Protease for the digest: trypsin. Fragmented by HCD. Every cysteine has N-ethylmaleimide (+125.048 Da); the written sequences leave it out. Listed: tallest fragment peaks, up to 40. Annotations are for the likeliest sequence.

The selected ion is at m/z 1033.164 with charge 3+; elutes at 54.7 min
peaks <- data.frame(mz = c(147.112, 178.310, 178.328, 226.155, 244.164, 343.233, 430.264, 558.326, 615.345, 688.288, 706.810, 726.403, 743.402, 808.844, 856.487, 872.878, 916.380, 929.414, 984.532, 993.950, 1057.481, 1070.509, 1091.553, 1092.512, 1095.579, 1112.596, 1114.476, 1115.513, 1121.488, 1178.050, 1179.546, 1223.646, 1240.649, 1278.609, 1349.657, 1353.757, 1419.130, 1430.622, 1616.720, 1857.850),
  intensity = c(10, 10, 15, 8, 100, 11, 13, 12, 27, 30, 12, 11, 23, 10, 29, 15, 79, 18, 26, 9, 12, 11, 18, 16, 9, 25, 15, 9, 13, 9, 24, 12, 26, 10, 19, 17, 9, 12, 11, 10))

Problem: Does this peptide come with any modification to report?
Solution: The answer is no.

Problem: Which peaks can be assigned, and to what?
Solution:
  147.112 y1
  244.164 y2
  343.233 y3
  430.264 y4
  558.326 y6
  615.345 y7
  743.402 y8
  856.487 y9
  984.532 y10
  1112.596 y11
  1240.649 y12
  1353.757 y13
  1091.553 y22++
  688.288 b6
  916.380 b8
  1114.476 b10
  1430.622 b14
  808.844 b16++
  872.878 b17++
  1857.850 b18
  929.414 b18++
  1057.481 b20++
  1121.488 b21++
  1178.050 b22++
  226.155 y2-H2O
  1095.579 y11-NH3
  1223.646 y12-NH3
  706.810 b14-H2O++
  1419.130 b28-NH3++

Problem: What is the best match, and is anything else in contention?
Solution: {"SGEREEPMPTGSTAGEQLQQQLQGGASVPK": "almost certain"}

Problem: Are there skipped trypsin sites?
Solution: Number missed: 1, directly after R4.

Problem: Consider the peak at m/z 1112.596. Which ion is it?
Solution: It is y11 at m/z 1112.596: the last 11 residues (QQLQGGASVPK), charge 1+.